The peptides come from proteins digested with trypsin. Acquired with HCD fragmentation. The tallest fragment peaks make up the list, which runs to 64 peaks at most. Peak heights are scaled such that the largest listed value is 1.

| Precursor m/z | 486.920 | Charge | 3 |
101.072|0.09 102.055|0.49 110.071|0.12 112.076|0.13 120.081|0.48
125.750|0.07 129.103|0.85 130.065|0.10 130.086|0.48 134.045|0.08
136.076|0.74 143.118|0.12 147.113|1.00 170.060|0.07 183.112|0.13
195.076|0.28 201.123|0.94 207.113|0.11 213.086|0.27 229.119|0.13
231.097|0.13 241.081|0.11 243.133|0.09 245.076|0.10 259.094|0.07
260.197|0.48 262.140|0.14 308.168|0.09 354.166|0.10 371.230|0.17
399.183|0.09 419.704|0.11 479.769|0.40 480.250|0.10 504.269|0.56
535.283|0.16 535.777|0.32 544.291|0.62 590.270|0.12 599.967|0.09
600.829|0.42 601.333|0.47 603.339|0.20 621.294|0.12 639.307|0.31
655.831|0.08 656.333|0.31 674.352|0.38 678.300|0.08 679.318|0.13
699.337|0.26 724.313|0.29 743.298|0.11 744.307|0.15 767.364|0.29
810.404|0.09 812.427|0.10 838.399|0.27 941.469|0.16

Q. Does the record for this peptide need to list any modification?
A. Yes, report deamidation on Q10.

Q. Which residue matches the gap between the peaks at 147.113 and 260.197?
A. The separation is 113.084, consistent with leucine or isoleucine (L/I) at residue mass 113.084.

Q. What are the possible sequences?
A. {"EELERQAVDQ[Deamidated]IK": "99%"}

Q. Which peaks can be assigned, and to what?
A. 147.113 -> y(1), 260.197 -> y(2), 504.269 -> y(4), 603.339 -> y(5), 479.769 -> y(8)++, 544.291 -> y(9)++, 600.829 -> y(10)++, 259.094 -> b(2), 129.103 -> y(1)-H2O, 130.086 -> y(1)-NH3, 371.230 -> y(3)-H2O, 535.283 -> y(9)-H2O++, 535.777 -> y(9)-NH3++, 241.081 -> b(2)-H2O, 354.166 -> b(3)-H2O, 639.307 -> b(5)-H2O, 767.364 -> b(6)-H2O, 838.399 -> b(7)-H2O, 419.704 -> b(7)-H2O++, 102.055 -> a(1), 231.097 -> a(2), 243.133 -> int EL, 245.076 -> int DQ[Deamidated], 101.072 -> Imm-Q, 601.333 -> y(10)++ iso1